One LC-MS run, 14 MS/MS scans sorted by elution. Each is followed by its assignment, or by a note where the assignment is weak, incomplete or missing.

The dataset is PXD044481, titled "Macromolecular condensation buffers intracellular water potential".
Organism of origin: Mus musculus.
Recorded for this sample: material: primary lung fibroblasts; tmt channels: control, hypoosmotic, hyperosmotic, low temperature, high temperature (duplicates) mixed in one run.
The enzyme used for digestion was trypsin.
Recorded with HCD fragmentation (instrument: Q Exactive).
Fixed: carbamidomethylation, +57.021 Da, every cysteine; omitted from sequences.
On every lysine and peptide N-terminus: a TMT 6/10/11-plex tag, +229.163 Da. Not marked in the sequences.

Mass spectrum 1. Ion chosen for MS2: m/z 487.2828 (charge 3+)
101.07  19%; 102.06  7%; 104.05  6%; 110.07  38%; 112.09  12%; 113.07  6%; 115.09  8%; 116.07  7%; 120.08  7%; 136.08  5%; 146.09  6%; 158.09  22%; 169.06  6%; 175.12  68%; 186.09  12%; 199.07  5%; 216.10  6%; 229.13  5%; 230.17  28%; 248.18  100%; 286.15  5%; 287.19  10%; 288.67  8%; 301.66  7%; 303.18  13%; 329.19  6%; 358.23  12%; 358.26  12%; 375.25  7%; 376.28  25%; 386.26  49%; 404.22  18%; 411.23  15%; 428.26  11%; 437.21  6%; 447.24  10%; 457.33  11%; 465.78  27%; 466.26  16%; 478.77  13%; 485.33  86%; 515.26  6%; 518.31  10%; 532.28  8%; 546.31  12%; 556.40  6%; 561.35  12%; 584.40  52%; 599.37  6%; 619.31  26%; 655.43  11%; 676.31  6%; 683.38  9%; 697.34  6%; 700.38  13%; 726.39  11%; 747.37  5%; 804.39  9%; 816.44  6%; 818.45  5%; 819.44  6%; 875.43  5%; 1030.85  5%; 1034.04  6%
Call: GVVVAGQSQTGAR with an M+1 precursor
Reliability: strong
Monoisotopic mass: 1457.8153 Da | Backbone bonds with an ion: 11 of 12 | Protein's organism: Mus musculus | Observed mass: 1458.827 Da (M+1 peak)
Interpreted peaks: 175.12 (y1) | 303.18 (y3) | 404.22 (y4) | 532.28 (y5) | 619.31 (y6) | 747.37 (y7) | 804.39 (y8) | 875.43 (y9) | 287.19 (b1) | 386.26 (b2) | 485.33 (b3) | 584.40 (b4) | 655.43 (b5) | 158.09 (y1-NH3) | 229.13 (y2-NH3) | 286.15 (y3-NH3) | 515.26 (y5-NH3) | 358.26 (a2) | 457.33 (a3) | 556.40 (a4) | 186.09 (GQ internal) | 216.10 (QS internal) | 101.07 (Q immonium) | 112.09 (R-NH3 immonium) | 230.17 (intact tag)

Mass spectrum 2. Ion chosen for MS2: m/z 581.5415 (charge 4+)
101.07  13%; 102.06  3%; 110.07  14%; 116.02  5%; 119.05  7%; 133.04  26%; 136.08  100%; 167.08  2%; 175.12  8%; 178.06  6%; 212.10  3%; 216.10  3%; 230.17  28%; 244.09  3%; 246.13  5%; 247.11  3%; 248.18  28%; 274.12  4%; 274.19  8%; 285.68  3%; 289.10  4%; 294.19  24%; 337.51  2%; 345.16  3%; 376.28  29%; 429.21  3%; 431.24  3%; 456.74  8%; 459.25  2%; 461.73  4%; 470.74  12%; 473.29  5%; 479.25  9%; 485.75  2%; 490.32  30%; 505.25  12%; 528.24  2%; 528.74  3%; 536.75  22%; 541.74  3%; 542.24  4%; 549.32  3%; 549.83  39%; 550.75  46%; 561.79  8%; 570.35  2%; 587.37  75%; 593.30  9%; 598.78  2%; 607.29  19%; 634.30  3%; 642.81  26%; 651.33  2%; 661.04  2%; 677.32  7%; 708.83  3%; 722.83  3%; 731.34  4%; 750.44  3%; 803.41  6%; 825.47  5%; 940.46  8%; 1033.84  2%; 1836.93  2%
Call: NEASATHCIACQYPNK with an M+1 precursor
Reliability: very strong
Monoisotopic mass: 2321.1298 Da | Backbone bonds with an ion: 10 of 15 | Protein's organism: Mus musculus | Observed mass: 2322.137 Da (M+1 peak)
Interpreted peaks: 376.28 (y1) | 490.32 (y2) | 587.37 (y3) | 294.19 (y3++) | 750.44 (y4) | 803.41 (b6) | 940.46 (b7) | 470.74 (b7++) | 550.75 (b8++) | 607.29 (b9++) | 642.81 (b10++) | 722.83 (b11++) | 473.29 (y2-NH3) | 570.35 (y3-NH3) | 285.68 (y3-NH3++) | 461.73 (b7-H2O++) | 541.74 (b8-H2O++) | 542.24 (b8-NH3++) | 598.78 (b9-NH3++) | 634.30 (b10-NH3++) | 212.10 (PN internal) | 246.13 (CI-CO internal) | 274.12 (CI internal) | 289.10 (CQ internal) | 345.16 (CIA internal) | 101.07 (Q immonium) | 102.06 (E immonium) | 110.07 (H immonium) | 133.04 (C(cam) immonium) | 136.08 (Y immonium) | 230.17 (intact tag)

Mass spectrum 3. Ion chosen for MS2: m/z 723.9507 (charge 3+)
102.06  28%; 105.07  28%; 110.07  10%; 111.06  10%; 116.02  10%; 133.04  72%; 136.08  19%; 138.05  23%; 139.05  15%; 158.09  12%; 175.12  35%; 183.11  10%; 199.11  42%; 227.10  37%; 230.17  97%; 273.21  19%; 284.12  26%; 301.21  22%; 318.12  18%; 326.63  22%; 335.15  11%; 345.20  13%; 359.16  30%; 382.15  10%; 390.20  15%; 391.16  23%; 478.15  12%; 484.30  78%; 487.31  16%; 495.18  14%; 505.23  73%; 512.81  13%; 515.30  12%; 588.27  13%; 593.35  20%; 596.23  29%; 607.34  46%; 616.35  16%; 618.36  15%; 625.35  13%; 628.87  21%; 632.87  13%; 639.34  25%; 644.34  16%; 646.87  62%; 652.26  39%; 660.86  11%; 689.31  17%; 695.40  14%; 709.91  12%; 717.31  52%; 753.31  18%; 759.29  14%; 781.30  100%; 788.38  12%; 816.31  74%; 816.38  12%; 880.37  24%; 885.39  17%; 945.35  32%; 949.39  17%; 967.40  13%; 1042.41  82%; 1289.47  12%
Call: CDM(+15.99)EVSCPEGYTCCR with an M+1 precursor
Reliability: very strong
Monoisotopic mass: 2167.8304 Da | Backbone bonds with an ion: 14 of 14 | Protein's organism: Mus musculus | Observed mass: 2168.830 Da (M+1 peak)
Interpreted peaks: 175.12 (y1) | 335.15 (y2) | 495.18 (y3) | 596.23 (y4) | 759.29 (y5) | 816.31 (y6) | 945.35 (y7) | 1042.41 (y8) | 1289.47 (y10) | 390.20 (b1) | 505.23 (b2) | 652.26 (b3) | 781.30 (b4) | 880.37 (b5) | 967.40 (b6) | 158.09 (y1-NH3) | 318.12 (y2-NH3) | 478.15 (y3-NH3) | 588.27 (b3-CH4SO) | 717.31 (b4-CH4SO) | 816.38 (b5-CH4SO) | 949.39 (b6-H2O) | 753.31 (a4) | 284.12 (PEG internal) | 102.06 (E immonium) | 133.04 (C(cam) immonium) | 136.08 (Y immonium) | 230.17 (intact tag)

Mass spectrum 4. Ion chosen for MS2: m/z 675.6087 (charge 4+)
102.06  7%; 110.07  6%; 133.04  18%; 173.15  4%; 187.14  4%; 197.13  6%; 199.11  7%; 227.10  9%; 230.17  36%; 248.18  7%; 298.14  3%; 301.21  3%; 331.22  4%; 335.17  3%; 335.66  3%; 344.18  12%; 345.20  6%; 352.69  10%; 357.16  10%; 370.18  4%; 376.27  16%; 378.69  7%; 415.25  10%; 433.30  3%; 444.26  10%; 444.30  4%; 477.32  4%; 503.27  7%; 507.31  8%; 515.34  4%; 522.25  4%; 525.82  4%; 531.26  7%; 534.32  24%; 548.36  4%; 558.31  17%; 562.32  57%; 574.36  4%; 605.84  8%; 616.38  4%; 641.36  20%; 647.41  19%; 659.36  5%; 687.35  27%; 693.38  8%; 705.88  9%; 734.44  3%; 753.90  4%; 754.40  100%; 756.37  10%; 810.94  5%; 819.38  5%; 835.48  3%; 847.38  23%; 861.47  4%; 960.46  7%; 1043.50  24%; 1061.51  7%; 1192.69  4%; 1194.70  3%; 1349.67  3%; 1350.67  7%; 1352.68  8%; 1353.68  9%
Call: DVNECLTIP(+15.99)EACKGEMK with an M+2 precursor
Reliability: strong
Monoisotopic mass: 2696.3792 Da | Backbone bonds with an ion: 14 of 16 | Protein's organism: Mus musculus | Observed mass: 2698.406 Da (M+2 peak)
Interpreted peaks: 376.27 (y1) | 507.31 (y2) | 693.38 (y4) | 525.82 (y5++) | 605.84 (y6++) | 641.36 (y7++) | 705.88 (y8++) | 345.20 (b1) | 444.26 (b2) | 558.31 (b3) | 687.35 (b4) | 847.38 (b5) | 960.46 (b6) | 1061.51 (b7) | 1043.50 (b7-H2O) | 659.36 (a4) | 819.38 (a5) | 102.06 (E immonium) | 133.04 (C(cam) immonium) | 230.17 (intact tag)

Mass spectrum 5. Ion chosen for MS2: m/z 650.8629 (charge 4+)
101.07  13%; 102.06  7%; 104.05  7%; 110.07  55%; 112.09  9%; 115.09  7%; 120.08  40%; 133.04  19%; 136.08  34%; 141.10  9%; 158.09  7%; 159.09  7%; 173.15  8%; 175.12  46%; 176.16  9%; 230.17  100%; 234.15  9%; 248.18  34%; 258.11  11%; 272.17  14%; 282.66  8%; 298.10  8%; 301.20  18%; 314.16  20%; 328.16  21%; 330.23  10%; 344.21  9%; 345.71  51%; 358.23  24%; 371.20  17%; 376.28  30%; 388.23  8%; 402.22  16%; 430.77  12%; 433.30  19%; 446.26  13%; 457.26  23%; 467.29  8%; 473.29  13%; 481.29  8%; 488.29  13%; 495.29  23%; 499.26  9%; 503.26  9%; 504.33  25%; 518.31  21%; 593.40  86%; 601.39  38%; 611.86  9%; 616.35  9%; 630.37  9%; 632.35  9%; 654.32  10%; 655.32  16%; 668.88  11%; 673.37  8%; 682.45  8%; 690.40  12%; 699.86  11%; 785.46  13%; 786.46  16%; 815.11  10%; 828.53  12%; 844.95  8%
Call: QHCPLKNPTFLDYVRPR with an M+1 precursor
Reliability: very strong
Monoisotopic mass: 2598.4259 Da | Backbone bonds with an ion: 8 of 16 | Protein's organism: Mus musculus | Observed mass: 2599.422 Da (M+1 peak)
Interpreted peaks: 175.12 (y1) | 272.17 (y2) | 690.40 (y5) | 345.71 (y5++) | 632.35 (y10++) | 358.23 (b1) | 495.29 (b2) | 655.32 (b3) | 328.16 (b3++) | 611.86 (b6++) | 668.88 (b7++) | 446.26 (b7+++) | 158.09 (y1-NH3) | 673.37 (y5-NH3) | 330.23 (a1) | 467.29 (a2) | 682.45 (PLKN internal) | 101.07 (Q immonium) | 110.07 (H immonium) | 112.09 (R-NH3 immonium) | 120.08 (F immonium) | 133.04 (C(cam) immonium) | 136.08 (Y immonium) | 230.17 (intact tag)

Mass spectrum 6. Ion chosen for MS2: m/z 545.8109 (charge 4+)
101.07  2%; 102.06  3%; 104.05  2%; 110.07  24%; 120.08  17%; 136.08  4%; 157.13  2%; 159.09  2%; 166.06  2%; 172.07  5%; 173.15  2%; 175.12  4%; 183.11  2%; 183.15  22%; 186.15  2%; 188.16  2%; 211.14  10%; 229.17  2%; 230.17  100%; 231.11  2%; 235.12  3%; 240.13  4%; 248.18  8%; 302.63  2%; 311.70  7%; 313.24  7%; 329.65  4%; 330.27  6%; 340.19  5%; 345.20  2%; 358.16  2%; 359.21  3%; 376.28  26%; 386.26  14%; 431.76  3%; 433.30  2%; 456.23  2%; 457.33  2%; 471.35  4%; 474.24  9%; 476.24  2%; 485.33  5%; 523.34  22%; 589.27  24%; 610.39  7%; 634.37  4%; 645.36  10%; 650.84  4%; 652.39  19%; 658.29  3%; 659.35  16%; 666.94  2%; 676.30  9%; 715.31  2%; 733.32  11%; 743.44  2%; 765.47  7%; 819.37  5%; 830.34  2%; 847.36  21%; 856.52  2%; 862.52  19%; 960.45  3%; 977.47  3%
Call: EDDSGNLKPLEFK with an M+1 precursor
Reliability: very strong
Monoisotopic mass: 2178.2141 Da | Backbone bonds with an ion: 12 of 12 | Protein's organism: Mus musculus | Observed mass: 2179.214 Da (M+1 peak)
Interpreted peaks: 376.28 (y1) | 523.34 (y2) | 652.39 (y3) | 765.47 (y4) | 862.52 (y5) | 431.76 (y5++) | 610.39 (y6++) | 666.94 (y7++) | 359.21 (b1) | 474.24 (b2) | 589.27 (b3) | 676.30 (b4) | 733.32 (b5) | 847.36 (b6) | 960.45 (b7) | 659.35 (b8++) | 634.37 (y3-H2O) | 456.23 (b2-H2O) | 658.29 (b4-H2O) | 715.31 (b5-H2O) | 830.34 (b6-NH3) | 650.84 (b8-NH3++) | 819.37 (a6) | 172.07 (GN internal) | 183.15 (PL-CO internal) | 211.14 (PL internal) | 340.19 (PLE internal) | 471.35 (LK internal) | 102.06 (E immonium) | 120.08 (F immonium) | 230.17 (intact tag)

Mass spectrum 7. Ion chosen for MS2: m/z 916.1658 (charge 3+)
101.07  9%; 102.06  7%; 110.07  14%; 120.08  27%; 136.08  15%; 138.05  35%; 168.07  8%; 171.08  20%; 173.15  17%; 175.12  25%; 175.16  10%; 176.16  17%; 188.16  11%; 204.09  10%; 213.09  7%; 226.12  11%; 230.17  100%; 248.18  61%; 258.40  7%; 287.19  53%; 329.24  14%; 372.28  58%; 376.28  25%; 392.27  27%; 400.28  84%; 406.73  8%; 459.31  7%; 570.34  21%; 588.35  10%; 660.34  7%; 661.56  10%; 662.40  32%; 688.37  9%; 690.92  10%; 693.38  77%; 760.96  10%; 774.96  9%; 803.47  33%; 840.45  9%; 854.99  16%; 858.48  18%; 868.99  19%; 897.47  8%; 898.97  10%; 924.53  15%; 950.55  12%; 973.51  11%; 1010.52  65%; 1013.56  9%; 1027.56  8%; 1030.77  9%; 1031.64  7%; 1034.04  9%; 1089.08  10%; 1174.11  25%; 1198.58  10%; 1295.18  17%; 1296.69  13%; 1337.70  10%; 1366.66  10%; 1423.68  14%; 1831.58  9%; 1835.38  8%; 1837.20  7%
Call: GLP(+15.99)GP(+15.99)P(+15.99)GIKGPAGMP(+15.99)GFP(+15.99)GM(+15.99)K
Reliability: moderate
Observed mass: 2745.476 Da
Interpreted peaks: 376.28 (y1) | 693.38 (y4) | 840.45 (y5) | 897.47 (y6) | 1010.52 (y7) | 1198.58 (y9) | 1366.66 (y11) | 1423.68 (y12) | 1089.08 (y17++) | 1174.11 (y19++) | 287.19 (b1) | 400.28 (b2) | 570.34 (b4) | 662.40 (b9++) | 690.92 (b10++) | 774.96 (b12++) | 803.47 (b13++) | 868.99 (b14++) | 1027.56 (b17++) | 459.31 (y2-CH4SO) | 372.28 (a2) | 171.08 (P(+15.99)G internal) | 226.12 (GPA internal) | 120.08 (F immonium) | 230.17 (intact tag)

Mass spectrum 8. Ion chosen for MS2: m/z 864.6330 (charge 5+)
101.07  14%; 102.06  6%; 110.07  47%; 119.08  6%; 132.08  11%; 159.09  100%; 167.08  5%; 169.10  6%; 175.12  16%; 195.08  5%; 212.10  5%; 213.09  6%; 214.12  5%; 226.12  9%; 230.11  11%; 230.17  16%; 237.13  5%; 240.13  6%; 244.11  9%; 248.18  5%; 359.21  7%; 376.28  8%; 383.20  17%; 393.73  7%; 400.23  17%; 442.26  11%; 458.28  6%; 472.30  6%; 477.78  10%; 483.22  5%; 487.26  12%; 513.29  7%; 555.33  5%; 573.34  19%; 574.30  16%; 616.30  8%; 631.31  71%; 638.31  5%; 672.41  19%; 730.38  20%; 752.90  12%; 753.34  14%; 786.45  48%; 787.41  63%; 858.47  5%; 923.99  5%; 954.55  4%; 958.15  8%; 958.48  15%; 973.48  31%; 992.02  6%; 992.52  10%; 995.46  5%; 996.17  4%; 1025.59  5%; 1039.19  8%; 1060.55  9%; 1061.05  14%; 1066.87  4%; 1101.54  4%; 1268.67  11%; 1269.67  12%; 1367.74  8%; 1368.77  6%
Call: ELTVNPAAAGDVHPIMHHPPSQIDDLETQWGVGSSPQR with an M+3 precursor
Reliability: strong
Monoisotopic mass: 4315.1283 Da | Backbone bonds with an ion: 22 of 37 | Protein's organism: Mus musculus | Observed mass: 4318.129 Da (M+3 peak)
Interpreted peaks: 175.12 (y1) | 400.23 (y3) | 487.26 (y4) | 574.30 (y5) | 631.31 (y6) | 730.38 (y7) | 787.41 (y8) | 973.48 (y9) | 1101.54 (y10) | 359.21 (b1) | 472.30 (b2) | 573.34 (b3) | 672.41 (b4) | 786.45 (b5) | 954.55 (b7) | 1025.59 (b8) | 1268.67 (b11) | 1367.74 (b12) | 752.90 (b13++) | 992.02 (b17++) | 1060.55 (b18++) | 958.15 (b25+++) | 383.20 (y3-NH3) | 555.33 (b3-H2O) | 169.10 (PA internal) | 212.10 (NP internal) | 214.12 (VN internal) | 226.12 (PQ internal) | 230.11 (TQ internal) | 237.13 (VH internal) | 240.13 (PAA internal) | 244.11 (WG internal) | 483.22 (PAAAGD internal) | 616.30 (PIMHH internal) | 638.31 (PPSQID internal) | 101.07 (Q immonium) | 102.06 (E immonium) | 110.07 (H immonium) | 159.09 (W immonium) | 230.17 (intact tag) | 958.48 (b25+++ isotope) | 992.52 (b17++ isotope) | 1061.05 (b18++ isotope) | 1269.67 (b11 isotope)

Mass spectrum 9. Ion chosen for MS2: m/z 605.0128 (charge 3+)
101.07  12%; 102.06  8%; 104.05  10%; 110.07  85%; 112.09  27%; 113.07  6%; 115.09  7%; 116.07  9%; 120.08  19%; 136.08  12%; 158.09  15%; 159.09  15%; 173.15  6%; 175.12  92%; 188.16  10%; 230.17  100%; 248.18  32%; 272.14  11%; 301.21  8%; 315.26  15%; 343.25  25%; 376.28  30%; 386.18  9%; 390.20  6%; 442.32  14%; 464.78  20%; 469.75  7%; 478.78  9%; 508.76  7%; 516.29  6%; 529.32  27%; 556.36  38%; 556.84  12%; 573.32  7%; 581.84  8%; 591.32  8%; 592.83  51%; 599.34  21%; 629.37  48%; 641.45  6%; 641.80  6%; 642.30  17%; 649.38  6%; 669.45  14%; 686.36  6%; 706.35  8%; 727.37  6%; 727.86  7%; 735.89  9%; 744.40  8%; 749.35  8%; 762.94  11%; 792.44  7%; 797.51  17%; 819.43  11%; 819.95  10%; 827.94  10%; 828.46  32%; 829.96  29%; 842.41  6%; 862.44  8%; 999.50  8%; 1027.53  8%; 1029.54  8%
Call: none found
Observed mass: 1812.017 Da

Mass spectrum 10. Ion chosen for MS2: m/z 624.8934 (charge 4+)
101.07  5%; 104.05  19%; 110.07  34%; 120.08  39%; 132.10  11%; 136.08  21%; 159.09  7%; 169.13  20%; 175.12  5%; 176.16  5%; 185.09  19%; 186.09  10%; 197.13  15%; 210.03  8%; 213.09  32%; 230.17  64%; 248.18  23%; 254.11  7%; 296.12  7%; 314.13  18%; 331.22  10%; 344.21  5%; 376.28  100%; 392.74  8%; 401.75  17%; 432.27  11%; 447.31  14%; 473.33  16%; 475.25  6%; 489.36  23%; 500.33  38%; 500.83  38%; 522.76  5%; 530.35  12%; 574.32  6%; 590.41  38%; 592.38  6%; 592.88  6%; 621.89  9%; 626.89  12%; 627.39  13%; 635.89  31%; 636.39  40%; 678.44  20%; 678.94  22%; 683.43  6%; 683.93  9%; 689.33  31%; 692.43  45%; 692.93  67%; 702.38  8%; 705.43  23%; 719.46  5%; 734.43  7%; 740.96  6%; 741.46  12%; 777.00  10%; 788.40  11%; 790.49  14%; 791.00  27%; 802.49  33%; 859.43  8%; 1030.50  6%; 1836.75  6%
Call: TTPLKPSSLPVIPDTIK with an M+2 precursor
Reliability: very strong
Monoisotopic mass: 2493.5390 Da | Backbone bonds with an ion: 13 of 16 | Protein's organism: Mus musculus | Observed mass: 2495.544 Da (M+2 peak)
Interpreted peaks: 376.28 (y1) | 489.36 (y2) | 590.41 (y3) | 705.43 (y4) | 802.49 (y5) | 401.75 (y5++) | 331.22 (b1) | 432.27 (b2) | 500.33 (b5++) | 592.38 (b7++) | 635.89 (b8++) | 692.43 (b9++) | 740.96 (b10++) | 790.49 (b11++) | 344.21 (y4-H2O++) | 392.74 (y5-H2O++) | 626.89 (b8-H2O++) | 683.43 (b9-H2O++) | 296.12 (PDT-H2O internal) | 314.13 (PDT internal) | 230.17 (intact tag) | 500.83 (b5++ isotope) | 592.88 (b7++ isotope) | 627.39 (b8-H2O++ isotope) | 636.39 (b8++ isotope) | 683.93 (b9-H2O++ isotope) | 692.93 (b9++ isotope) | 741.46 (b10++ isotope) | 791.00 (b11++ isotope)

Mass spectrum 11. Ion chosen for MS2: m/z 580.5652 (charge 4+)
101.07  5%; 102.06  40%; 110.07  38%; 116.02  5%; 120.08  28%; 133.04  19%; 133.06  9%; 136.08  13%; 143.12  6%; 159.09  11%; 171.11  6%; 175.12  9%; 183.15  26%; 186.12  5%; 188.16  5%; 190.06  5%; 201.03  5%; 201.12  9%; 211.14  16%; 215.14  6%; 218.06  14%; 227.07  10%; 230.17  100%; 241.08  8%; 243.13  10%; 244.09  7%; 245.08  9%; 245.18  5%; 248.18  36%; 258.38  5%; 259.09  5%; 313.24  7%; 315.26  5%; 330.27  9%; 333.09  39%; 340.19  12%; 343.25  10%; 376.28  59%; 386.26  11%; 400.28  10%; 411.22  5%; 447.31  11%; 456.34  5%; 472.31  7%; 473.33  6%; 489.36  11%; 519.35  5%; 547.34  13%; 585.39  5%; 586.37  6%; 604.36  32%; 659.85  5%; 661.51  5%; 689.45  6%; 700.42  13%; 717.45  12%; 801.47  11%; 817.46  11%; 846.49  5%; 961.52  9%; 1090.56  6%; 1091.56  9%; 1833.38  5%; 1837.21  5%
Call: LGFGLEDEPLEAPTKEN with an M+2 precursor
Reliability: very strong
Monoisotopic mass: 2316.2255 Da | Backbone bonds with an ion: 10 of 16 | Protein's organism: Mus musculus | Observed mass: 2318.232 Da (M+2 peak)
Interpreted peaks: 133.06 (y1) | 817.46 (y5) | 343.25 (b1) | 400.28 (b2) | 547.34 (b3) | 604.36 (b4) | 717.45 (b5) | 846.49 (b6) | 961.52 (b7) | 1090.56 (b8) | 244.09 (y2-H2O) | 245.08 (y2-NH3) | 315.26 (a1) | 519.35 (a3) | 689.45 (a5) | 340.19 (EPL internal) | 411.22 (PLEA internal) | 102.06 (E immonium) | 120.08 (F immonium) | 230.17 (intact tag) | 1091.56 (b8 isotope)

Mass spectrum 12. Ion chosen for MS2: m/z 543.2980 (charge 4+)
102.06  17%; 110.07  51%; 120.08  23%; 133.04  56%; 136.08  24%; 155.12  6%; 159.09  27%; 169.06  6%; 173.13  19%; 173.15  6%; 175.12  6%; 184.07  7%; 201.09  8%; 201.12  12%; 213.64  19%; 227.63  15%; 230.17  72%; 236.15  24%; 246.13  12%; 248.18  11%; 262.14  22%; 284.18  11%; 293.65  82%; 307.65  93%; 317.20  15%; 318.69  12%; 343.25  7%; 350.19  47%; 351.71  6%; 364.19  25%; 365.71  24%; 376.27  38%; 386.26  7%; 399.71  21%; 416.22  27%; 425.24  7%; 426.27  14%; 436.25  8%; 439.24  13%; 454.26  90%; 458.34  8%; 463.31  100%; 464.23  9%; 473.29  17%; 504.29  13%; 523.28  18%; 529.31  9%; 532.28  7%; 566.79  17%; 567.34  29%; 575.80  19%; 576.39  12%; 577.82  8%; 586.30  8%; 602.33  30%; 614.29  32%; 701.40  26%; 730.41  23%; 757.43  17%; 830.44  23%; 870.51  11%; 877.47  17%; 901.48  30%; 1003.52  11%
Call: SHIYFWSLEGGSLSK with an M+1 precursor
Reliability: very strong
Monoisotopic mass: 2168.1672 Da | Backbone bonds with an ion: 10 of 14 | Protein's organism: Mus musculus | Observed mass: 2169.163 Da (M+1 peak)
Interpreted peaks: 376.27 (y1) | 463.31 (y2) | 576.39 (y3) | 317.20 (b1) | 454.26 (b2) | 227.63 (b2++) | 567.34 (b3) | 284.18 (b3++) | 730.41 (b4) | 365.71 (b4++) | 877.47 (b5) | 439.24 (b5++) | 532.28 (b6++) | 575.80 (b7++) | 436.25 (b2-H2O) | 566.79 (b7-H2O++) | 426.27 (a2) | 173.13 (SL-CO internal) | 201.12 (SL internal) | 102.06 (E immonium) | 110.07 (H immonium) | 120.08 (F immonium) | 136.08 (Y immonium) | 159.09 (W immonium) | 230.17 (intact tag)

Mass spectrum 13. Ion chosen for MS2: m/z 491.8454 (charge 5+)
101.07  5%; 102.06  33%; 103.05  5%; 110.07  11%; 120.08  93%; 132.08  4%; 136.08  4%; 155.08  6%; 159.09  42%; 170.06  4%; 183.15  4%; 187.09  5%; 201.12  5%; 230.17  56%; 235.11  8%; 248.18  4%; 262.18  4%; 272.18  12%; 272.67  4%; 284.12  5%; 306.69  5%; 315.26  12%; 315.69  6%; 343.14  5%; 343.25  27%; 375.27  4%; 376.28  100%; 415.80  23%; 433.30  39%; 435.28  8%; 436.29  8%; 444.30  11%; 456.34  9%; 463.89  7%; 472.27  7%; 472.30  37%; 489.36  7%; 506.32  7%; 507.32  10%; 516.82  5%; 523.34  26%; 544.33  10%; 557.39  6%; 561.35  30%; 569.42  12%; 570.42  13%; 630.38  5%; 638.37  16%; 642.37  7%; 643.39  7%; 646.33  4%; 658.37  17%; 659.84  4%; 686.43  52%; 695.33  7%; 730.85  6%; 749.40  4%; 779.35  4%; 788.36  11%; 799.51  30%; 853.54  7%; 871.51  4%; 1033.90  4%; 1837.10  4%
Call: IEWLESHQDADIEDFK with a sodium ion in place of a proton (+21.982 Da); the site is not settled
Reliability: strong
Protein's organism: Mus musculus | Observed mass: 2454.191 Da
Interpreted peaks: 376.28 (y1) | 523.34 (y2) | 262.18 (y2++) | 638.37 (y3) | 343.25 (b1) | 472.30 (b2) | 658.37 (b3) | 695.33 (b9++) | 730.85 (b10++) | 788.36 (b11++) | 506.32 (y2-NH3) | 749.40 (y4-H2O) | 646.33 (y9-H2O++) | 779.35 (b11-H2O++) | 315.26 (a1) | 444.30 (a2) | 630.38 (a3) | 101.07 (Q immonium) | 102.06 (E immonium) | 110.07 (H immonium) | 120.08 (F immonium) | 159.09 (W immonium) | 230.17 (intact tag)

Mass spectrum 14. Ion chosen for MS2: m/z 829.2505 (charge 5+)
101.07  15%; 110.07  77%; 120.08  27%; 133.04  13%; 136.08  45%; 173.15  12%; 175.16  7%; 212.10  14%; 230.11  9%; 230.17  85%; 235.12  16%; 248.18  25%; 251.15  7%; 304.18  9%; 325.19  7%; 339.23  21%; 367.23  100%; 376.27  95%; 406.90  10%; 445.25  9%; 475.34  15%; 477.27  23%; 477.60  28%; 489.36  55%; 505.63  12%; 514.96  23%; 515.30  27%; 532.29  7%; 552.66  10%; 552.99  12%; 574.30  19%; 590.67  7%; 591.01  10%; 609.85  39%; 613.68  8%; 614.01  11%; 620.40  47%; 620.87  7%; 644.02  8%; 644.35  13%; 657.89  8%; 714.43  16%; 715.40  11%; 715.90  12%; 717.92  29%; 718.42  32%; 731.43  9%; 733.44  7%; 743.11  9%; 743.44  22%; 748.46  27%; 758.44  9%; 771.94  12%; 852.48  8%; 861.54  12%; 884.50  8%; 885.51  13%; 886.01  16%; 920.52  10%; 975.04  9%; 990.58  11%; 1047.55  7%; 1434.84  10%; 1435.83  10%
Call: HPPENGKPNILNCYVTQFHPPHIEIQMLK with an M+3 precursor
Reliability: weak
Competing matches: HPPENGKPNILN(+0.98)CYVTQFHPPHIEIQMLK with an M+2 precursor (very weak); HPPENGKPNILNCYVTQ(+0.98)FHPPHIEIQMLK with an M+2 precursor (very weak)
Protein's organism: Mus musculus | Observed mass: 4141.216 Da (M+3 peak)
Interpreted peaks (top candidate): 376.27 (y1) | 489.36 (y2) | 620.40 (y3) | 748.46 (y4) | 861.54 (y5) | 990.58 (y6) | 620.87 (y8++) | 1434.84 (y10) | 717.92 (y10++) | 367.23 (b1) | 609.85 (b7++) | 406.90 (b7+++) | 715.40 (b9++) | 477.27 (b9+++) | 771.94 (b10++) | 514.96 (b10+++) | 552.66 (b11+++) | 885.51 (b12++) | 590.67 (b12+++) | 644.02 (b13+++) | 731.43 (y4-NH3) | 339.23 (a1) | 212.10 (PN internal) | 230.11 (TQ internal) | 235.12 (HP internal) | 251.15 (HI internal) | 325.19 (PNI internal) | 445.25 (PPHI internal) | 574.30 (PPHIE internal) | 852.48 (PPENGK internal) | 101.07 (Q immonium) | 110.07 (H immonium) | 120.08 (F immonium) | 133.04 (C(cam) immonium) | 136.08 (Y immonium) | 230.17 (intact tag) | 477.60 (b9+++ isotope) | 515.30 (b10+++ isotope) | 552.99 (b11+++ isotope) | 591.01 (b12+++ isotope) | 644.35 (b13+++ isotope) | 715.90 (b9++ isotope) | 718.42 (y10++ isotope) | 886.01 (b12++ isotope) | 1435.83 (y10 isotope)